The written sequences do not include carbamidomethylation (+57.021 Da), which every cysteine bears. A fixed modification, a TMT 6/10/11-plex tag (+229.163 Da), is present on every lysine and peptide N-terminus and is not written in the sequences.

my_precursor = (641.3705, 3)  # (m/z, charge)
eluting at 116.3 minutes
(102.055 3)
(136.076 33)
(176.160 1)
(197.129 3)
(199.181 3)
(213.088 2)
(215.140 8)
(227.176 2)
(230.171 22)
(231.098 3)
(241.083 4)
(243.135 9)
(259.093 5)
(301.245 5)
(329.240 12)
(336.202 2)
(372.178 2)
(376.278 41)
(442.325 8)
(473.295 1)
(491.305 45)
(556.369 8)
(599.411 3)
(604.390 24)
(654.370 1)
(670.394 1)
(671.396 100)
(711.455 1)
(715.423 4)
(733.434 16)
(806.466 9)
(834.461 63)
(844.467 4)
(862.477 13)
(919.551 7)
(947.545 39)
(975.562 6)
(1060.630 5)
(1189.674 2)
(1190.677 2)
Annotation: 376.278 (y1 +K); 491.305 (y2 +D); 604.390 (y3 +L); 733.434 (y4 +E); 862.477 (y5 +E); 975.562 (y6 +L); 329.240 (b1 +V); 442.325 (b2 +L); 556.369 (b3 +N); 671.396 (b4 +D); 834.461 (b5 +Y); 947.545 (b6 +L); 1060.630 (b7 +L); 1189.674 (b8 +E); 473.295 (y2-H2O); 715.423 (y4-H2O); 844.467 (y5-H2O); 654.370 (b4-NH3); 301.245 (a1); 806.466 (a5); 919.551 (a6); 199.181 (internal-LL-CO); 215.140 (internal-LE-CO); 227.176 (internal-LL); 231.098 (internal-EE-CO); 241.083 (internal-EE-H2O); 243.135 (internal-LE); 259.093 (internal-EE); 372.178 (internal-LEE); 102.055 (imm E); 136.076 (imm Y); 230.171 (intact tag); 1190.677 (b8 isotope)
Likeliest peptide: VLNDYLLEELDK [0.99]
PTMs: only the fixed ones
Chemical formula: C82[13C]8H146N16[15N]2O27
Intensity explained: 97%
Backbone bonds with an ion: 11 of 11
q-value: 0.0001
Precursor neutral mass: 1921.090 Da
Residues the ladder does not order: none

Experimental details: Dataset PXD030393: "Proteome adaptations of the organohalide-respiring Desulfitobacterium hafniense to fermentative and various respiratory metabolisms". The sample was sourced from Desulfitobacterium hafniense DCB-2. Sample conditions: strain: DCB-2; material: cells; extract: OFF-Gel peptide fraction; fraction: 01. Digestion protease: trypsin. The instrument was Orbitrap Fusion Lumos, and the fragmentation method was HCD.